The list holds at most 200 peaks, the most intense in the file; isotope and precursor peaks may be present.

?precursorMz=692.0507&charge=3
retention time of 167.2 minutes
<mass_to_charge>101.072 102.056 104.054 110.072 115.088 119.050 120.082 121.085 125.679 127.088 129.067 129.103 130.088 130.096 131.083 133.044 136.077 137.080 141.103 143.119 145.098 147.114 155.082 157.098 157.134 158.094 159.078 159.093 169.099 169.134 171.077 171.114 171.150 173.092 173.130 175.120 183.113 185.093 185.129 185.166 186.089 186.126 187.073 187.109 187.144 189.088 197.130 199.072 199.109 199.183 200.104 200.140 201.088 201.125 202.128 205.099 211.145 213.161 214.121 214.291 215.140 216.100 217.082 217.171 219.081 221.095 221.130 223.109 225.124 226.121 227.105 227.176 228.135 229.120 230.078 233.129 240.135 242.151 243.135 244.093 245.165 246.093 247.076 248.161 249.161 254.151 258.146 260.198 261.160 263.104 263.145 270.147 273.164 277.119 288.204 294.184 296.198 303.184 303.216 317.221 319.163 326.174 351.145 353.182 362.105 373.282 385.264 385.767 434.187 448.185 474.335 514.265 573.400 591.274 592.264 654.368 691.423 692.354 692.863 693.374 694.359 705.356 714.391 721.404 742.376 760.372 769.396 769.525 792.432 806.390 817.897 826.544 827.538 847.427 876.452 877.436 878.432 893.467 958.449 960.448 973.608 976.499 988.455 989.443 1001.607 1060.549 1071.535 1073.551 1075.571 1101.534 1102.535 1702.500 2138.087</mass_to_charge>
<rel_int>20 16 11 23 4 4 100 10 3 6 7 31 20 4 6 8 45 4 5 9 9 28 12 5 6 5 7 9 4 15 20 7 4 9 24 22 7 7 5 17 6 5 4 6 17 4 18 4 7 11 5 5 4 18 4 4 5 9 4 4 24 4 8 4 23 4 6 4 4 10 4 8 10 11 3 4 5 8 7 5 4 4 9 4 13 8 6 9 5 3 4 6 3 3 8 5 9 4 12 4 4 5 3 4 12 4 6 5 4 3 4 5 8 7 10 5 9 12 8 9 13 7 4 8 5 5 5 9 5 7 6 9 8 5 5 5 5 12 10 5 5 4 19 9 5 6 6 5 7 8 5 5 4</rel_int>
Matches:
* DMDIVREEIFGPVVTLIK (99%)
Elemental formula: C94H156N22O28S
Calculated monoisotopic mass: 2073.1180 Da
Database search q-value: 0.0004
Species: Candida albicans
Observed mass: 2073.130 Da
Order taken from the database: D1-M2, I4-E8, P12-V13
Fragment assignments: 147.114 (y1); 260.198 (y2); 373.282 (y3); 187.144 (y3(2+)); 474.335 (y4); 573.400 (y5); 769.525 (y7); 385.264 (y7(2+)); 826.544 (y8); 973.608 (y9); 247.076 (b2); 362.105 (b3); 988.455 (b8); 1101.534 (b9); 129.103 (y1-H2O); 130.088 (y1-NH3); 742.376 (b13-H2O(2+)); 219.081 (a2); 960.448 (a8); 254.151 (internal GPV); 296.198 (internal PVV); 514.265 (internal VREE); 102.056 (immonium E); 104.054 (immonium M); 120.082 (immonium F); 121.085 (immonium F+i); 385.767 (y7(2+)+i); 1102.535 (b9+i)

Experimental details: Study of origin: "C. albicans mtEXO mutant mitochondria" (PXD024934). Source species: Candida albicans. Sample conditions: material: isolated mitochondria; extract: FASP trypsin digest. Digestion: trypsin. Spectra were acquired by HCD fragmentation; the instrument was LTQ Orbitrap Elite.